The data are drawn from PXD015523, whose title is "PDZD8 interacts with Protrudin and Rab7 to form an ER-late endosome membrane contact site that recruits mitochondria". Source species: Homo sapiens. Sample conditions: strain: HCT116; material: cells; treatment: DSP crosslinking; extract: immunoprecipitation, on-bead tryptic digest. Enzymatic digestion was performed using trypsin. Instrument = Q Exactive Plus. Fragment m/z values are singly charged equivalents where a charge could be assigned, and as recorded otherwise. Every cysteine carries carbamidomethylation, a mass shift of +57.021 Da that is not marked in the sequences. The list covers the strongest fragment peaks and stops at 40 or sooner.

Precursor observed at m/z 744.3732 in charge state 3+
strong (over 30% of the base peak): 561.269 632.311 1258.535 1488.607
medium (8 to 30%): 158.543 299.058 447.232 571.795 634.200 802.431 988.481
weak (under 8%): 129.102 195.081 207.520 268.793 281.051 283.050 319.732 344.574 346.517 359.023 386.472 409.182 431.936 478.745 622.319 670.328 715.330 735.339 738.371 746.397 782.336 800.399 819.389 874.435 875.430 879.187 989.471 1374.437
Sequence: KKVW(+31.99)LDPNETNEIANANSR, probability 0.35
Neutral mass: 2230.098 Da
Fragment assignments: 447.232 y4+, 561.269 y5+, 632.311 y6+, 874.435 y8+, 988.481 y9+, 715.330 y13++, 129.102 b2++, 571.795 b9++, 622.319 b10++, 800.399 b13++, 670.328 b11-H2O++, 735.339 b12-NH3++, 738.371 precursor-H2O+++